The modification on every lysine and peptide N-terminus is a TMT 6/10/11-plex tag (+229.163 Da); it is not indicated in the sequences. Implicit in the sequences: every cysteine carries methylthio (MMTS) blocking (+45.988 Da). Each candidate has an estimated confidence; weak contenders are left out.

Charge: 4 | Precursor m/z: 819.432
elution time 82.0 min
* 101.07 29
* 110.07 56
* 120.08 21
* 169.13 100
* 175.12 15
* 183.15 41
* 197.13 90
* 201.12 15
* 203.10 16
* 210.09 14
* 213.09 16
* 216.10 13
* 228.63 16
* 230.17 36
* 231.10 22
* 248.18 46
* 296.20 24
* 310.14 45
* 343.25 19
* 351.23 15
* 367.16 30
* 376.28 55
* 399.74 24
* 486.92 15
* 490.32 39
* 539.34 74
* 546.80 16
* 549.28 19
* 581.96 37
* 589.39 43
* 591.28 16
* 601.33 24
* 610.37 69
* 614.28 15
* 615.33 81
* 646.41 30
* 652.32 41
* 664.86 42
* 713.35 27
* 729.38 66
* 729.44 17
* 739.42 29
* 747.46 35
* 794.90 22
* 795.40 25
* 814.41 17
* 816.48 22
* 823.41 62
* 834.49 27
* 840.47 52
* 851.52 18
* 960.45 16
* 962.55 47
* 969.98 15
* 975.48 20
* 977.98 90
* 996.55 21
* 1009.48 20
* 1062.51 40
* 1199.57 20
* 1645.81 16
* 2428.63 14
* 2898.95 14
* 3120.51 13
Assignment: IFVGTSQVPVVFENTDLHSYVVMNHGR (prob. 99%)
Elemental formula: C145[13C]4H229N38[15N]O42S | Neutral mass: 3273.699 Da | Order not fixed by the main ion series: V8-V10, V11-F12, E13-L17, Y20-V21, M23-G26
Fragment assignments: 175.12 (y1), 614.28 (y5), 713.35 (y6), 975.48 (y8), 1062.51 (y9), 1199.57 (y10), 591.28 (y15 3+), 1009.48 (y17 2+), 814.41 (y21 3+), 343.25 (b1), 490.32 (b2), 589.39 (b3), 646.41 (b4), 747.46 (b5), 834.49 (b6), 962.55 (b7), 795.40 (y7-NH3), 729.44 (b5-H2O), 816.48 (b6-H2O), 296.20 (internal VPV), 101.07 (Q immonium), 110.07 (H immonium), 120.08 (F immonium), 230.17 (whole tag)

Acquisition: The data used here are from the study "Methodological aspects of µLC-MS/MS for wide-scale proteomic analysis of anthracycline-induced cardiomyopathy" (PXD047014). Sample organism: Oryctolagus cuniculus. LV myocardium lysed in SDC/urea, TCEP/MMTS, acetone precipitation, Lys-C/trypsin digestion, TMT 10-plex labelling and pooling, high-pH reversed-phase fractionation, microflow (HALO C18, 1 mm) or nanoflow LC on Q Exactive Plus, positive mode MS2. The proteins had been digested by trypsin. Peptides were fragmented with HCD.